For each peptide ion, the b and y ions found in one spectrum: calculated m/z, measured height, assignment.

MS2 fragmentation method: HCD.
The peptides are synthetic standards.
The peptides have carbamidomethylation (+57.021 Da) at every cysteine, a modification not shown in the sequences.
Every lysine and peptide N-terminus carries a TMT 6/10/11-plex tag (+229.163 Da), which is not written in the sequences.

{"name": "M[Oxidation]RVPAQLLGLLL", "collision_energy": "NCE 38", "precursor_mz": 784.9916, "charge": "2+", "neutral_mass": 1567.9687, "mz": [132.102, 245.186, 377.206, 415.292, 464.765, 521.307, 533.307, 577.849, 606.360, 632.375, 662.902, 719.444, 800.465, 928.524, 937.608, 1041.608, 1154.692, 1192.778, 1211.713, 1324.797], "intensity": [20, 220, 10, 50, 160, 250, 30, 220, 999, 30, 490, 130, 10, 60, 10, 40, 20, 30, 100, 30], "label": ["y1", "y2", "b1", "y4", "b6²⁺", "b7²⁺", "b2", "b8²⁺", "b9²⁺", "b3", "b10²⁺", "b11²⁺", "b5", "b6", "y9", "b7", "b8", "y11", "b9", "b10"]}

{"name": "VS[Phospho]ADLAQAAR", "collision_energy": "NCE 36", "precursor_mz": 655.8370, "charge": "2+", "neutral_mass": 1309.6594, "mz": [175.119, 246.156, 317.193, 329.239, 445.252, 496.237, 516.289, 629.373, 682.301, 744.400, 795.385, 815.437, 866.422, 994.481], "intensity": [999, 100, 130, 390, 70, 30, 120, 879, 140, 80, 90, 160, 60, 20], "label": ["y1", "y2", "y3", "b1", "y4", "b2", "y5", "y6", "b4", "y7", "b5", "y8", "b6", "b7"]}

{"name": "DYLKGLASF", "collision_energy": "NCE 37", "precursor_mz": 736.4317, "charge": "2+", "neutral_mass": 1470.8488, "mz": [166.086, 253.118, 345.197, 489.805, 508.260, 518.316, 574.858, 610.376, 621.345, 653.892, 851.519, 964.603, 978.602, 1035.624, 1127.666, 1148.708, 1219.745], "intensity": [50, 60, 529, 340, 370, 569, 999, 819, 360, 380, 230, 150, 30, 70, 180, 40, 10], "label": ["y1", "y2", "b1", "b4²⁺", "b2", "b5²⁺", "b6²⁺", "b7²⁺", "b3", "b8²⁺", "y6", "y7", "b4", "b5", "y8", "b6", "b7"]}

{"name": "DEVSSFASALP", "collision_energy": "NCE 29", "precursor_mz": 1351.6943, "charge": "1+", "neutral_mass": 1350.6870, "mz": [345.197, 474.240, 573.308, 660.340, 747.372, 894.441, 965.478, 1052.510, 1123.547, 1236.631], "intensity": [30, 60, 100, 80, 100, 170, 250, 260, 549, 999], "label": ["b1", "b2", "b3", "b4", "b5", "b6", "b7", "b8", "b9", "b10"]}

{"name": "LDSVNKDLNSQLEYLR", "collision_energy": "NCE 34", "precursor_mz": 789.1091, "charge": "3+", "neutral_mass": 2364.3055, "mz": [175.119, 288.203, 343.254, 451.266, 458.281, 545.313, 558.345, 580.309, 615.858, 644.382, 672.400, 693.393, 729.422, 758.425, 772.938, 804.451, 821.452, 836.967, 861.473, 893.509, 908.484, 911.007, 954.523, 958.030, 1012.036, 1022.527, 1039.562, 1096.104, 1135.611, 1250.638], "intensity": [539, 60, 270, 360, 569, 100, 150, 50, 999, 70, 190, 60, 220, 60, 110, 60, 30, 220, 80, 120, 70, 30, 280, 290, 130, 50, 90, 130, 190, 30], "label": ["y1", "y2", "b1", "y3", "b2", "b3", "b6²⁺", "y4", "b7²⁺", "b4", "b8²⁺", "y5", "b9²⁺", "b5", "b10²⁺", "y11²⁺", "y6", "b11²⁺", "y12²⁺", "b12²⁺", "y7", "y13²⁺", "y14²⁺", "b13²⁺", "y15²⁺", "y8", "b14²⁺", "b15²⁺", "y9", "y10"]}

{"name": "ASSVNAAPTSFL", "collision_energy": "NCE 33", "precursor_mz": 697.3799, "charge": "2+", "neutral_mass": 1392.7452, "mz": [279.170, 301.207, 366.202, 475.271, 564.303, 574.340, 635.340, 759.420, 830.457, 1028.557, 1115.589], "intensity": [100, 20, 30, 40, 240, 80, 20, 380, 999, 30, 20], "label": ["y2", "b1", "y3", "b3", "y5", "b4", "y6", "b6", "b7", "b9", "b10"]}

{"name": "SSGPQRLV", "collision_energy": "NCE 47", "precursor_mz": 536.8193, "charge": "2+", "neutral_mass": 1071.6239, "mz": [118.086, 231.170, 317.202, 387.271, 404.234, 421.738, 461.256, 478.280, 558.308, 612.383, 669.404, 686.367, 756.436], "intensity": [20, 60, 120, 50, 150, 130, 999, 40, 30, 40, 50, 140, 60], "label": ["y1", "y2", "b1", "y3", "b2", "b6²⁺", "b3", "b7²⁺", "b4", "y5", "y6", "b5", "y7"]}

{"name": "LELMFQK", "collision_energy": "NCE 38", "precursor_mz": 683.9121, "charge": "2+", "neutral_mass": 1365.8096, "mz": [343.254, 376.276, 472.297, 504.334, 585.381, 651.403, 716.421, 782.443, 863.490, 895.527, 991.548, 1024.570], "intensity": [559, 689, 999, 340, 509, 410, 390, 180, 120, 100, 50, 90], "label": ["b1", "y1", "b2", "y2", "b3", "y3", "b4", "y4", "b5", "y5", "b6", "y6"]}

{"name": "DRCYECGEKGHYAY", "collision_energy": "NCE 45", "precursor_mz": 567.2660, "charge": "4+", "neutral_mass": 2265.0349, "mz": [182.081, 251.153, 253.118, 331.168, 345.197, 412.700, 477.221, 484.264, 501.298, 552.934, 571.941, 585.747, 610.262, 617.627, 650.268, 657.311, 824.392, 828.897, 857.408, 953.435, 1170.487, 1299.530], "intensity": [539, 170, 190, 130, 230, 110, 340, 100, 70, 639, 999, 270, 10, 150, 280, 10, 30, 40, 50, 30, 20, 50], "label": ["y1", "b2²⁺", "y2", "b3²⁺", "b1", "b4²⁺", "b5²⁺", "y6²⁺", "b2", "b9³⁺", "b10³⁺", "b7²⁺", "y5", "b11³⁺", "b8²⁺", "y9²⁺", "b4", "b9²⁺", "b10²⁺", "b5", "b7", "b8"]}